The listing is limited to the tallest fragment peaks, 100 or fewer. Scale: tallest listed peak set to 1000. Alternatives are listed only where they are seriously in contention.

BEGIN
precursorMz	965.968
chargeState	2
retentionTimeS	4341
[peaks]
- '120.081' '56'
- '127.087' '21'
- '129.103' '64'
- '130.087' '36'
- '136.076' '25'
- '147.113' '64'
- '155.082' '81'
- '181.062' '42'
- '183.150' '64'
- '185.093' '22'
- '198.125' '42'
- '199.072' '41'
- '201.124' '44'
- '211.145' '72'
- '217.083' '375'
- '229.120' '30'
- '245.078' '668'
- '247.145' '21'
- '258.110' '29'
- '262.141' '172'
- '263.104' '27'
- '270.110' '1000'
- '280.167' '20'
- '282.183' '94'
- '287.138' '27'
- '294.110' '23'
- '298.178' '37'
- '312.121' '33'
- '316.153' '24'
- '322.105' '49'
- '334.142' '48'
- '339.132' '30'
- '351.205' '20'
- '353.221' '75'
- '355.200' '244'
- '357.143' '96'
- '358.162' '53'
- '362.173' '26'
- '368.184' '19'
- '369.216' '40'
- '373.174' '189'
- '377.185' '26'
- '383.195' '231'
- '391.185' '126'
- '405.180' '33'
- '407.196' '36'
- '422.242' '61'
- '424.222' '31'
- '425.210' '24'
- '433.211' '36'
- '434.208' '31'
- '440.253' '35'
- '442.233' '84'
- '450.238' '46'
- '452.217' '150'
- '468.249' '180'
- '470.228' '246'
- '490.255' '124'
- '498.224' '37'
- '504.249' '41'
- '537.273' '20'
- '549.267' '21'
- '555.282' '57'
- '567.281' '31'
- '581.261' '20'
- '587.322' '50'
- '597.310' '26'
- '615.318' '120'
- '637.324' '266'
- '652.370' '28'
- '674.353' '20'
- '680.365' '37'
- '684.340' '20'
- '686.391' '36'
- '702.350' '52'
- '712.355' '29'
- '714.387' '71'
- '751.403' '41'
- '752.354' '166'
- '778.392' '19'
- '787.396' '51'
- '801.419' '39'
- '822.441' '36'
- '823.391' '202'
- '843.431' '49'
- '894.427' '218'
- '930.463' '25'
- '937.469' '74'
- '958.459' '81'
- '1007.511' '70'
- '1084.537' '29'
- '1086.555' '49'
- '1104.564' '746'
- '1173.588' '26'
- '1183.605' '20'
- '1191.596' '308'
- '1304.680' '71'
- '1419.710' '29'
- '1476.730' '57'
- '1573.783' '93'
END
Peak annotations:
* 147.113 = y1 +K
* 262.141 = y2 +D
* 391.185 = y3 +E
* 490.255 = y4 +V
* 637.324 = y5 +F
* 752.354 = y6 +D
* 823.391 = y7 +A
* 894.427 = y8 +A
* 1007.511 = y9 +L
* 1104.564 = y10 +P
* 1191.596 = y11 +S
* 1304.680 = y12 +L
* 1419.710 = y13 +D
* 1476.730 = y14 +G
* 1573.783 = y15 +P
* 787.396 = y15^2
* 245.078 = b2 +DE
* 358.162 = b3 +L
* 129.103 = y1-H2O
* 130.087 = y1-NH3
* 373.174 = y3-H2O
* 1086.555 = y10-H2O
* 1173.588 = y11-H2O
* 778.392 = y15-H2O^2
* 217.083 = a2
* 127.087 = int(PG-CO)
* 155.082 = int(PG)
* 183.150 = int(LP-CO)
* 185.093 = int(SP)
* 201.124 = int(LS)
* 211.145 = int(LP)
* 229.120 = int(DL)
* 247.145 = int(FV)
* 258.110 = int(AAD)
* 263.104 = int(DF)
* 270.110 = int(PGD)
* 280.167 = int(LSP-H2O)
* 282.183 = int(PLA)
* 298.178 = int(LSP)
* 316.153 = int(DLS)
* 334.142 = int(ADF)
* 353.221 = int(PLAA)
* 362.173 = int(DFV)
* 369.216 = int(SPLA)
* 383.195 = int(LPGD)
* 405.180 = int(AADF)
* 433.211 = int(ADFV)
* 468.249 = int(PLAAD)
* 470.228 = int(PGDLS)
* 567.281 = int(PGDLSP)
* 615.318 = int(PLAADF)
* 120.081 = F immonium
Ranking:
1. DELPGDLSPLAADFVEDK, confident, 99%
Elemental formula: C85H131N19O32
Calculated monoisotopic mass: 1929.9208 Da
Intensity explained: 76%
Backbone bonds with an ion: 16 of 17
Source protein: Albumin (ALB, A0A6J2DJK1)
Location: 320-337
Organism: Zalophus californianus
Observed mass: 1929.921 Da
Order not fixed by the main ion series: D1-E2

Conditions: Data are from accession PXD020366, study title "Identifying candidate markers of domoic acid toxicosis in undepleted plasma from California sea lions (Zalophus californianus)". The sample was obtained from Zalophus californianus. Re-analysis of undepleted plasma from California sea lions with or without chronic domoic acid toxicosis, to find candidate protein markers of the disease. 31 plasma samples (14 with toxicosis, 17 without) were analysed in randomized order by label-free shotgun proteomics, with a pooled sample as technical replicate. Conditions of this sample: material: plasma, undepleted. Digestion of the proteins employed trypsin. Acquisition was done on Orbitrap Fusion Lumos.